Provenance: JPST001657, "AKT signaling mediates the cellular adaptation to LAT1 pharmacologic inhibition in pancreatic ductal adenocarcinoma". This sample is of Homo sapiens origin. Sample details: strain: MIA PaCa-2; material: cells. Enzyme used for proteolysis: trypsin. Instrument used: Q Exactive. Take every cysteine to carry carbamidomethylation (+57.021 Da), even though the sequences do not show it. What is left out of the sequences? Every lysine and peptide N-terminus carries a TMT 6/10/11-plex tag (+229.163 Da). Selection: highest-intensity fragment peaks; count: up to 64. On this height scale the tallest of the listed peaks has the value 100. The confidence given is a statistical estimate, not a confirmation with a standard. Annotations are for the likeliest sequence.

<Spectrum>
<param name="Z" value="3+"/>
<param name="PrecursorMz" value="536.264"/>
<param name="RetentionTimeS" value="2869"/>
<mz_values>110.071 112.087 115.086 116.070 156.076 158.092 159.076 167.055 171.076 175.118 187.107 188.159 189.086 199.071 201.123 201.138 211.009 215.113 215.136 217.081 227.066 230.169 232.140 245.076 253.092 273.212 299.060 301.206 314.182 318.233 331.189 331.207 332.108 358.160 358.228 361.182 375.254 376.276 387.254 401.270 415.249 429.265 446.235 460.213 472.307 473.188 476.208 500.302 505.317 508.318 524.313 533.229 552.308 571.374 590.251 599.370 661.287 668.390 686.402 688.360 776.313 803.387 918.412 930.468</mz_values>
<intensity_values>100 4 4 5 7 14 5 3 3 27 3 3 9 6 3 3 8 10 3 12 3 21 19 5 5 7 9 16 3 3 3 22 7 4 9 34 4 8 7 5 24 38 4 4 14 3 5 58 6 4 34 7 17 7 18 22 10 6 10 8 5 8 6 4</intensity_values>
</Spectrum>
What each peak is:
175.118 → y1 +R
232.140 → y2 +G
331.207 → y3 +V
446.235 → y4 +D
688.360 → y6 +LE
803.387 → y7 +D
918.412 → y8 +N(+0.98)
301.206 → b1 +A
358.228 → b2 +G
415.249 → b3 +G
552.308 → b4 +H
460.213 → b7(2+) +HN(+0.98)D
158.092 → y1-NH3
215.113 → y2-NH3
314.182 → y3-NH3
273.212 → a1
387.254 → a3
524.313 → a4
217.081 → int(ED-CO)
227.066 → int(ED-H2O)
245.076 → int(ED)
253.092 → int(HN(+0.98))
358.160 → int(DLE)
473.188 → int(N(+0.98)DLE)
110.071 → imm H
112.087 → imm R-NH3
230.169 → intact tag
Candidate peptides: {"AGGHHN(+0.98)DLEDVGR": "99%"}
Modified residues: deamidation on N6 | Theoretical neutral mass: 1605.7698 Da | Explained intensity: 53% | Backbone bonds with an ion: 11 of 12 | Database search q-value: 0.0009